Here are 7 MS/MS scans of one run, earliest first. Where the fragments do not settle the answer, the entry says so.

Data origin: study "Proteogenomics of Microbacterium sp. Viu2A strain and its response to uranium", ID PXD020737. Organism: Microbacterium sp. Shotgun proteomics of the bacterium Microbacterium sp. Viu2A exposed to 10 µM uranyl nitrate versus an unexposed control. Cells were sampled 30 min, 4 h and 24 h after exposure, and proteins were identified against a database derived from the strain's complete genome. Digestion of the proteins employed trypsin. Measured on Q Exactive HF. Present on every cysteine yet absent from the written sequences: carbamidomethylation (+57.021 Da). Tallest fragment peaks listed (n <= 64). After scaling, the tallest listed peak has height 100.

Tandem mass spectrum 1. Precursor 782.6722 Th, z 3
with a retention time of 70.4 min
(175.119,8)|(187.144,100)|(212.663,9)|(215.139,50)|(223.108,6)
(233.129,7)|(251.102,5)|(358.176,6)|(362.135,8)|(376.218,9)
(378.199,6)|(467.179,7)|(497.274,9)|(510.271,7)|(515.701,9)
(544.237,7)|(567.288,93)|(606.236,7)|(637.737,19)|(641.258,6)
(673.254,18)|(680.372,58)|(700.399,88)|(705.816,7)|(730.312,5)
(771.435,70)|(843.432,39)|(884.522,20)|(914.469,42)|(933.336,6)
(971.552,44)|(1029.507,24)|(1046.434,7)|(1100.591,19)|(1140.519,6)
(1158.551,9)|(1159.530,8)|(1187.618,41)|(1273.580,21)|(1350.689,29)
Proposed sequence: no peptide assigned
Some peaks fit a peptide that may have been co-isolated: TIYSESIAPNLTAGK, charge 2, m/z 782.92; its peaks: b(2) 215.139, y(4) 376.218, y(7) 700.399, y(8) 771.435, y(9) 884.522, y(10) 971.552, y(11) 1100.591, y(13) 1350.689

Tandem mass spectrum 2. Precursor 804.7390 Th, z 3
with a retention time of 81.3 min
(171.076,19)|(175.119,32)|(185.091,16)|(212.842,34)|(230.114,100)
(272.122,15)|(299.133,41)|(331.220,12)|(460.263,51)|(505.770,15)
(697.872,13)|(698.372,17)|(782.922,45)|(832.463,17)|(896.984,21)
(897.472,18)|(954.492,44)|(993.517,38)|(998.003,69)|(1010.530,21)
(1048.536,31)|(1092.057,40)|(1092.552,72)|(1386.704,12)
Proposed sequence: unknown

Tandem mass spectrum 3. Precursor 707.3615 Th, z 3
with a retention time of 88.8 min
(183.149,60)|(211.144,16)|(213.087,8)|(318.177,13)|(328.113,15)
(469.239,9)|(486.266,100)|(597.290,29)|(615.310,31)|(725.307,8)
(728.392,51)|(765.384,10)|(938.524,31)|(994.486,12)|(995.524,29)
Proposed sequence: VGLPDDPATQMGPIIEPANGK (probable)
Explained peaks:
m/z 183.149: LP-CO internal
m/z 211.144: LP internal
m/z 213.087: PD internal
m/z 318.177: y(3)
m/z 328.113: PDD internal
m/z 469.239: y(5)-NH3
m/z 486.266: y(5)
m/z 597.290: b(6)
m/z 615.310: y(6)
m/z 728.392: y(7)
m/z 765.384: b(8)
m/z 938.524: y(9)
m/z 994.486: b(10)

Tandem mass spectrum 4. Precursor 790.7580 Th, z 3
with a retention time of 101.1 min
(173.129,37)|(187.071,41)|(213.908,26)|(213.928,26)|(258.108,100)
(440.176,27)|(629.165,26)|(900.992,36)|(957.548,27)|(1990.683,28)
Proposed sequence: GEDAATTLLDIIAENVDRVAGVK (possible)
Explained peaks:
m/z 187.071: b(2)
m/z 957.548: y(9)

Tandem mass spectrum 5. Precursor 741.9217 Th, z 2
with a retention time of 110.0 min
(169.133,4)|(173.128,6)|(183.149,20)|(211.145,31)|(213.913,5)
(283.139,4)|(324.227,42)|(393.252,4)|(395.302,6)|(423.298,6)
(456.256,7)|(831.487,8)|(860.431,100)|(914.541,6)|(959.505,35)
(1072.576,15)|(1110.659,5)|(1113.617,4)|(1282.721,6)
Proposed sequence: SLPLLVPMSEIAGR (probable)
Explained peaks:
m/z 173.128: a(2)
m/z 183.149: LP-CO internal
m/z 211.145: LP internal
m/z 324.227: LPL internal
m/z 393.252: b(4)-H2O
m/z 423.298: PLLV internal
m/z 860.431: y(8)
m/z 959.505: y(9)
m/z 1072.576: y(10)
m/z 1282.721: y(12)

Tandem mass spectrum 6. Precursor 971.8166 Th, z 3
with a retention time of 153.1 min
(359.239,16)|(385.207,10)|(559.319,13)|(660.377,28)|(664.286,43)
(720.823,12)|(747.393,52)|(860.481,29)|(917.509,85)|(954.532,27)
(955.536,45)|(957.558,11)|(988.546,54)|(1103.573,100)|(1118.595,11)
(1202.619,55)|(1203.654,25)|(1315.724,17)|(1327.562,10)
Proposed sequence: no confident match

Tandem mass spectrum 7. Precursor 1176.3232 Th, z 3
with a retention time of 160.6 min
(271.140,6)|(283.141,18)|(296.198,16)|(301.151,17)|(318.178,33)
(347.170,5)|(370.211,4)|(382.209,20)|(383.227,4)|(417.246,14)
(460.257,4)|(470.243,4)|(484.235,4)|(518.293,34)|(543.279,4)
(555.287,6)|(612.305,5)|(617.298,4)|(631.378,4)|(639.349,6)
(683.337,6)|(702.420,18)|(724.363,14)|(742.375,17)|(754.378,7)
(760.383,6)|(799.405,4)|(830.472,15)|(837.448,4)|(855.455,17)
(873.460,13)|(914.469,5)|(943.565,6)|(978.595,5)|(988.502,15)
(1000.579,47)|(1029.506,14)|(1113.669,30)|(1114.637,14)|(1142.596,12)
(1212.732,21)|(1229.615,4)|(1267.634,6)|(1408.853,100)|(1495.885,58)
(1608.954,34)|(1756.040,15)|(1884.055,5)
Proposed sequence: unassigned